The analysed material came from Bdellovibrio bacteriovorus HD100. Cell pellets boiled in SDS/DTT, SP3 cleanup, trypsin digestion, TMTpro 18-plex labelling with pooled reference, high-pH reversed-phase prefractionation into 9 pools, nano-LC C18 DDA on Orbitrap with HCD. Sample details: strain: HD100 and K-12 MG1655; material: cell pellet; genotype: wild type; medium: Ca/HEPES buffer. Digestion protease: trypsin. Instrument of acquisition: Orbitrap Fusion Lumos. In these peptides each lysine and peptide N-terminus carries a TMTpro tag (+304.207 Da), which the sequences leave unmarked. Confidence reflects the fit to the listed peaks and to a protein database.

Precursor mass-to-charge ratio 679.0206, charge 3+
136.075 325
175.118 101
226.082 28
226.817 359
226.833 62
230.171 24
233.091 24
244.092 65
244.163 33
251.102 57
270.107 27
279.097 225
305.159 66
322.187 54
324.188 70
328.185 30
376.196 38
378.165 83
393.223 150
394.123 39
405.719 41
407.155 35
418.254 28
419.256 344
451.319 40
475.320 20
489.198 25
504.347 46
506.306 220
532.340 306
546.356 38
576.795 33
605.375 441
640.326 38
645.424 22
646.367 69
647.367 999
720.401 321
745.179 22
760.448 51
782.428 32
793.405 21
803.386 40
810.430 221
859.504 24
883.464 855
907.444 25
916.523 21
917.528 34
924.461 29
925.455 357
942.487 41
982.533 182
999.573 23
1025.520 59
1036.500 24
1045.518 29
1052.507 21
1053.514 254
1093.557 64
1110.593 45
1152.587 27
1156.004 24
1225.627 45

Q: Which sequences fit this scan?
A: NIDYDQVYDVLAFR 99%

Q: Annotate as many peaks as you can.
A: b3 at 647.367, y7 at 883.464, y5 at 605.375, b5 at 925.455, b1 at 419.256, Y immonium at 136.075, y6 at 720.401, b2 at 532.340, b6 at 1053.514, DY internal at 279.097, b4 at 810.430, y4 at 506.306, y8 at 982.533, y3 at 393.223, y1 at 175.118, VYD internal at 378.165, y2-NH3 at 305.159, DQ internal at 244.092, y9-NH3 at 1093.557, a6 at 1025.520, DY-CO internal at 251.102, y2 at 322.187, a2 at 504.347, y9 at 1110.593, y10 at 1225.627, DYD internal at 394.123, y3-NH3 at 376.196, YDQ internal at 407.155, DVL internal at 328.185, b7 at 1152.587, b5-H2O at 907.444, b4-NH3 at 793.405

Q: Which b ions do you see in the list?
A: b1, b2, b3, b4, b5, b6 and b7.

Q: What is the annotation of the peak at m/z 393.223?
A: What appears at m/z 393.223 is y3, namely the last 3 residues (AFR), charge 1+.